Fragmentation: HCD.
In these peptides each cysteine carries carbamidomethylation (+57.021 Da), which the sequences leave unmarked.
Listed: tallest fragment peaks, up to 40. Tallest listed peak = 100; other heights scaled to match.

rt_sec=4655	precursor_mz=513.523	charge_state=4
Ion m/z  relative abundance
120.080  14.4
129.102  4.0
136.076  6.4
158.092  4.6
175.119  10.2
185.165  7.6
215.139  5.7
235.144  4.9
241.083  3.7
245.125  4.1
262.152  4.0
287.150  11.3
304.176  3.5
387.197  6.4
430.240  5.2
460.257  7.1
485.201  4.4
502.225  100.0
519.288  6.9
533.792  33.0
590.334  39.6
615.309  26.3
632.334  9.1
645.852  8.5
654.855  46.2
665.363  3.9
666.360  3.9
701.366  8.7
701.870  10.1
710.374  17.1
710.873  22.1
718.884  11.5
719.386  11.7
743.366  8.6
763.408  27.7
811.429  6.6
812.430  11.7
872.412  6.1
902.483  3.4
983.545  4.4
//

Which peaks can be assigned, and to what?
y1 175.119, y2 262.152, y5 519.288, y6 666.360, y7 763.408, y8++ 460.257, y9++ 533.792, y10++ 590.334, y11++ 654.855, y12++ 718.884, b3 387.197, b4 502.225, b5 615.309, b6 743.366, b7 872.412, y1-NH3 158.092, y2-NH3 245.125, y8-NH3 902.483, y11-H2O++ 645.852, y12-NH3++ 710.374, b4-NH3 485.201, int FR 304.176, F immonium 120.080, y12-NH3++ isotope 710.873, y12++ isotope 719.386

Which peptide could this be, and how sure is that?
RETDLQELFRPFGSISR [99%]

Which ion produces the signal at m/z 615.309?
m/z 615.309 = b5; the first 5 residues (RETDL), charge 1+.

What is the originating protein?
Eukaryotic translation initiation factor 3 subunit G (EIF3G, O75821), residues 251 to 267.

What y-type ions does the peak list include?
y1, y2, y5, y6, y7, y8, y9, y10, y11 and y12.

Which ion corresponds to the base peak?
The identity of the m/z 502.225 peak is b4: the first 4 residues (RETD), charge 1+.